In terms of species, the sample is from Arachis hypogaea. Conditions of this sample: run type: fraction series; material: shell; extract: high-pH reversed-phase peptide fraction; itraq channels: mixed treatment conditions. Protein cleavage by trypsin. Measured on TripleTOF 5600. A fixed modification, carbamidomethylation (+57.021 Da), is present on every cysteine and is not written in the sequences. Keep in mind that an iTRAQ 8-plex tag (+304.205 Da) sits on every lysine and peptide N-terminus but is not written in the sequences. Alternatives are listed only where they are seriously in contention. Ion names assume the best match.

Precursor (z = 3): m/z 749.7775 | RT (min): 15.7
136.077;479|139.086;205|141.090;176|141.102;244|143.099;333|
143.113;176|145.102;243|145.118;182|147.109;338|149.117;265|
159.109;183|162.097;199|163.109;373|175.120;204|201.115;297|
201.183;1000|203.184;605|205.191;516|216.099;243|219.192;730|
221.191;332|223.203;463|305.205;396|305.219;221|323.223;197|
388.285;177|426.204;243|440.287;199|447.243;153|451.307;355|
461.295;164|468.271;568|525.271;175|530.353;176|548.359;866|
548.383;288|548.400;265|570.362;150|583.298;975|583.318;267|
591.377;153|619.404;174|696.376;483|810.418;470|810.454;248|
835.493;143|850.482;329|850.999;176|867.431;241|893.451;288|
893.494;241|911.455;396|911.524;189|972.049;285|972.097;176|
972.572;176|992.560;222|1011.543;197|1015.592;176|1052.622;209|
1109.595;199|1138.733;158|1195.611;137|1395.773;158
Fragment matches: imm(Y) 136.077, y_1 451.307, b_1 468.271, y_2-H2O 530.353, y_2 548.359, b_2 583.298, y_6 2+ 619.404, b_3 696.376, b_4 810.418, b_10 2+ 850.482, b_5-H2O 893.451, b_5 911.455, b_7 1109.595, y_5 1138.733
Proposed peptide: YDLNTVVSAKPK, 99%
Molecular formula: C81[13C]21H171N24[15N]3O28
Bonds covered: 9 of 11
Measured neutral mass: 2246.311 Da
Order not shown by the fragments: S8-K10